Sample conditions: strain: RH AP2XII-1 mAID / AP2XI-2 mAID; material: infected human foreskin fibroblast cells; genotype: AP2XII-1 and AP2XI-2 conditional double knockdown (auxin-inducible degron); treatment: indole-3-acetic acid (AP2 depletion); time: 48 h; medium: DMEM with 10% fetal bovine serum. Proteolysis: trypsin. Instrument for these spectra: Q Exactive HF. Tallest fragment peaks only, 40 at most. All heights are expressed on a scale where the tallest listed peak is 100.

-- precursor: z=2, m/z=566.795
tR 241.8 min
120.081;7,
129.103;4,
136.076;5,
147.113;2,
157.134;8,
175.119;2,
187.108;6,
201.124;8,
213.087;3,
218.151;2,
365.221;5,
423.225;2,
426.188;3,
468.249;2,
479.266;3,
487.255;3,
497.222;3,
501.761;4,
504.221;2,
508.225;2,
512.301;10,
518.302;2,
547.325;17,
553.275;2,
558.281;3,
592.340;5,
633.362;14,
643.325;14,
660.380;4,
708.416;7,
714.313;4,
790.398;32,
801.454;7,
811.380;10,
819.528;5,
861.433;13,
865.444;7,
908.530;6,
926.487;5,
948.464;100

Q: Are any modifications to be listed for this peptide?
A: No, nothing to report.

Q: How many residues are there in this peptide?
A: Peptide length = 10 residues.

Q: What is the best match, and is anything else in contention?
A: ALSAFMFFAK
Certainty: 0.90

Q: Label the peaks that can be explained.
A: {"948.46": "y8", "790.40": "y6", "643.33": "y5", "861.43": "y7", "201.12": "y2-NH3", "157.13": "a2", "120.08": "F immonium", "365.22": "y3", "129.10": "y1-H2O", "426.19": "internal FMF", "558.28": "precursor-NH3(2+)", "497.22": "internal AFMF", "147.11": "y1", "218.15": "y2"}

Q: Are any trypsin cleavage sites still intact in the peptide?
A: Count: 0.

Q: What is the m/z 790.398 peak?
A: The ion at m/z 790.398 is y6, corresponding to the last 6 residues (FMFFAK), charge 1+.

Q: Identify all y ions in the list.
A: y1, y2, y3, y5, y6, y7 and y8.

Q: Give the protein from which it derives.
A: HMG box domain-containing protein (BN1205_049250, A0A0F7UV64, Toxoplasma gondii), residues 107 to 116; it is shared, with other genes numbering 1.